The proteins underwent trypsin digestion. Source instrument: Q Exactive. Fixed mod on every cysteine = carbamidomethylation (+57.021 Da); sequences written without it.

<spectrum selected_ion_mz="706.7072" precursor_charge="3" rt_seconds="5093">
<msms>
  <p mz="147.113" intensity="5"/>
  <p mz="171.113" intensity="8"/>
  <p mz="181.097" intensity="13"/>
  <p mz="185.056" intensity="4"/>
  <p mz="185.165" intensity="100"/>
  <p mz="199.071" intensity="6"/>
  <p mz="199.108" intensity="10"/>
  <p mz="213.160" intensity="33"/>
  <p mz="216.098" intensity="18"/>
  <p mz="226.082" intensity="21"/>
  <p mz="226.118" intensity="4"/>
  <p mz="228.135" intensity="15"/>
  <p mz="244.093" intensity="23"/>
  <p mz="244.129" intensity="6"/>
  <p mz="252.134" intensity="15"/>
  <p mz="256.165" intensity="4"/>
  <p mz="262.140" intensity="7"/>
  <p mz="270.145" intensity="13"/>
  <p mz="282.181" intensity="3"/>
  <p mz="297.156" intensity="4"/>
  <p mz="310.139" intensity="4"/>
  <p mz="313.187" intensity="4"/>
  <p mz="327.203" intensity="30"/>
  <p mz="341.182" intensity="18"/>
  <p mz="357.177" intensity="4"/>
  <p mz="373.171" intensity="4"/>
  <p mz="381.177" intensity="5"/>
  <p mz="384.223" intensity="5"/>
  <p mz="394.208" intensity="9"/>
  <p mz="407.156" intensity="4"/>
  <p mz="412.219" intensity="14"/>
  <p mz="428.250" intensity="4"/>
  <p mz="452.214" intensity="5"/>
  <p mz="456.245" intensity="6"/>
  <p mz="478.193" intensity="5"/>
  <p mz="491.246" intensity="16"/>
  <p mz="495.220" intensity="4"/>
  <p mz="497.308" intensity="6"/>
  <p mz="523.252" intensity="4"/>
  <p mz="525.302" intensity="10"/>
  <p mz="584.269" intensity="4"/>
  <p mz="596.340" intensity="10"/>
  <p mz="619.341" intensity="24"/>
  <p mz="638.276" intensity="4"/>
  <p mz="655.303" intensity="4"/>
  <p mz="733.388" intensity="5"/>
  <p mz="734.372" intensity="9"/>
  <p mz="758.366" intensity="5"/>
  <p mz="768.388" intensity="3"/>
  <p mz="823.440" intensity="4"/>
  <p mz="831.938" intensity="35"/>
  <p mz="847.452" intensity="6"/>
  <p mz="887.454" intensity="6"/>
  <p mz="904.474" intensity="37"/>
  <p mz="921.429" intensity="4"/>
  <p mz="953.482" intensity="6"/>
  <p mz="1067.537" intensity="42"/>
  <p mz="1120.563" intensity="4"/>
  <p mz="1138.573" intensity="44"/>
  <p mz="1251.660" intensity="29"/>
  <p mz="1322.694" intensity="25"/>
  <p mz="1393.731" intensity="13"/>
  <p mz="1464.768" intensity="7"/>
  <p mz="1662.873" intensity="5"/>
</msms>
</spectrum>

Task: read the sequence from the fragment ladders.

The neutral mass is 2117.100 Da for the 3+ precursor at m/z 706.7072.

y series read C-terminus first; origin at water plus a proton (19.018):
y1 147.113: +128.095 = K
y2 262.140: +115.027 = D
y4 491.246: +229.106 = a gap that may be Q + T (this step gives no order)
y5 619.341: +128.095 = K
y6 734.372: +115.031 = D
y7 847.452: +113.080 = L/I
y8 904.474: +57.022 = G
y9 1067.537: +163.063 = Y
y10 1138.573: +71.036 = A
y11 1251.660: +113.087 = L/I
y12 1322.694: +71.034 = A
y13 1393.731: +71.037 = A
y14 1464.768: +71.037 = A
y16 1662.873: +198.105 = a gap that may be P + T (this step gives no order)
Subtract the last y ion from the whole peptide (MH+): 455.23 = an unread stretch

The b ladder begins at 1.007 (a proton) and is read from the N-terminus:
b2 213.160: +212.153 = a gap that may be L/I + V (this step gives no order)
b3 327.203: +114.043 = N
b4 456.245: +129.042 = E

From these steps alone: [212.153 Da]NE[198.105 Da]AAALAYGLDK[229.106 Da]DK. Leu and Ile weigh the same, so both are written L.

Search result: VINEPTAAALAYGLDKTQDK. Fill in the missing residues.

The gap of 212.153 is VI, calculated 212.152.
The gap of 198.105 is PT, calculated 198.100.
The gap of 229.106 is TQ, calculated 229.106.
Whole peptide: calculated 2117.100 Da, measured 2117.100.

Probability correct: 99%
Peaks accounted for: 147.113 is y1; 262.140 is y2; 491.246 is y4; 619.341 is y5; 734.372 is y6; 847.452 is y7; 904.474 is y8; 1067.537 is y9; 1138.573 is y10; 1251.660 is y11; 1322.694 is y12; 1393.731 is y13; 1464.768 is y14; 1662.873 is y16; 831.938 is y16²⁺; 953.482 is y18²⁺; 213.160 is b2; 327.203 is b3; 456.245 is b4; 244.129 is y2-H2O; 373.171 is y3-NH3; 887.454 is y8-NH3; 1120.563 is y10-H2O; 185.165 is a2; 428.250 is a4; 171.113 is internal GL; 181.097 is internal PT-H2O; 199.108 is internal PT; 216.098 is internal NE-CO; 226.082 is internal NE-H2O; 228.135 is internal IN; 244.093 is internal NE; 252.134 is internal PTA-H2O; 256.165 is internal AAL; 270.145 is internal PTA; 341.182 is internal PTAA; 357.177 is internal INE; 412.219 is internal PTAAA; 525.302 is internal PTAAAL